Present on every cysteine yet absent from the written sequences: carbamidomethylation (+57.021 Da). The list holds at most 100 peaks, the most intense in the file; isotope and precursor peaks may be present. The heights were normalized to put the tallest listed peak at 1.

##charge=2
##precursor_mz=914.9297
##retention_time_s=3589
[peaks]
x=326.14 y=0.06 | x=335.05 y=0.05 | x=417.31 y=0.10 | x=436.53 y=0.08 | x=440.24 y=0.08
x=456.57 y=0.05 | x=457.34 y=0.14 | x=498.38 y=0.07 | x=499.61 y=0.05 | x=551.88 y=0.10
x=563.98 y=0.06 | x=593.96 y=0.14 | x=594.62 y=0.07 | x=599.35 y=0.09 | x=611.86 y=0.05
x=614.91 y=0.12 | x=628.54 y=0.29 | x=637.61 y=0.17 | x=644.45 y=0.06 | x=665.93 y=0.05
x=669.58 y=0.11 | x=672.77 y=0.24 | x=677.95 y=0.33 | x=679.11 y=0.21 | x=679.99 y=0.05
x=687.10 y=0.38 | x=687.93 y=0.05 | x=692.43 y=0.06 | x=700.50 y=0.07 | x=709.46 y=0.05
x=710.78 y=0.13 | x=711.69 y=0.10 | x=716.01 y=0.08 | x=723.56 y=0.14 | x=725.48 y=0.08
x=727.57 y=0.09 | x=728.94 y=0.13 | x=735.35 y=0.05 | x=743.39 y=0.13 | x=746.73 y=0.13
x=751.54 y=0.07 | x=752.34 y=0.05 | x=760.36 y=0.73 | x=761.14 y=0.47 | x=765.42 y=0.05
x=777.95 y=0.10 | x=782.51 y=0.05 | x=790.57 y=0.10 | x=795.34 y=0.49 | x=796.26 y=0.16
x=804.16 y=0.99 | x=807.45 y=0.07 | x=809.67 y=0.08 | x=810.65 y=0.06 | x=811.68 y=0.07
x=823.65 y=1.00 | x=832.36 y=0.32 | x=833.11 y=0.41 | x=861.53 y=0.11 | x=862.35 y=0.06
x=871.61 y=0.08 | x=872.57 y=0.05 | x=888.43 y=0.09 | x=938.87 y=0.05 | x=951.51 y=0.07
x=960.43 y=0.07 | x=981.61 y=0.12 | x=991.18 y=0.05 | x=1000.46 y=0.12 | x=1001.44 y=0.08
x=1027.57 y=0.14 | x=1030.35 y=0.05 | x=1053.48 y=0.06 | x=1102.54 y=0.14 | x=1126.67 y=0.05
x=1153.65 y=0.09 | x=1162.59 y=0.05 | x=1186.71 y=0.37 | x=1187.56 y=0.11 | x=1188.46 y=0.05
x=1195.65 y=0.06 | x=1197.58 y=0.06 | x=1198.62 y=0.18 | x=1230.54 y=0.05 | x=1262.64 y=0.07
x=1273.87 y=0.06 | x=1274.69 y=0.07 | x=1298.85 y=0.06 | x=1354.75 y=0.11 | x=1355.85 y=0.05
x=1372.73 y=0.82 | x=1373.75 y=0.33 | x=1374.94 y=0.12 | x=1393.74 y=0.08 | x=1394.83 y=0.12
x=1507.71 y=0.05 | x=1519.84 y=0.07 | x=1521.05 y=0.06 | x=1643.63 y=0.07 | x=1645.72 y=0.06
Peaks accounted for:
457.34  y4
1102.54  y11
1230.54  y12
1393.74  y13
599.35  b5
727.57  b6
871.61  b8
1000.46  b9
1186.71  b11
593.96  b11^2
637.61  b12^2
1372.73  b13
687.10  b13^2
1519.84  b14
760.36  b14^2
804.16  b15^2
832.36  b16^2
1027.57  y10-H2O
709.46  b6-H2O
1053.48  b10-H2O
1354.75  b13-H2O
1645.72  b16-H2O
872.57  b8 13C
1001.44  b9 13C
1187.56  b11 13C
1373.75  b13 13C
Proposed peptide: KGHIYQGSEADSVFSGF [confident, 99%]
Mods: none | Monoisotopic mass: 1827.8428 Da | Error: +1.1 ppm | Matched intensity: 40% | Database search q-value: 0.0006 | Protein: Complement C1q subcomponent subunit A (C1QA, P02745) | Protein positions: 223-239 | Organism: Homo sapiens | Termini: one end was not made by the enzyme

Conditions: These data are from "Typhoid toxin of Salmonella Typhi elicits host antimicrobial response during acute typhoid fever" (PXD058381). The sample was taken from Homo sapiens. Sample conditions: material: blood plasma, immunodepleted of 14 abundant proteins. Protein digestion was performed with trypsin. Tandem mass spectra were obtained on LTQ Orbitrap Elite by means of CID fragmentation. MS2 resolution: low (0.5 m/z tolerance).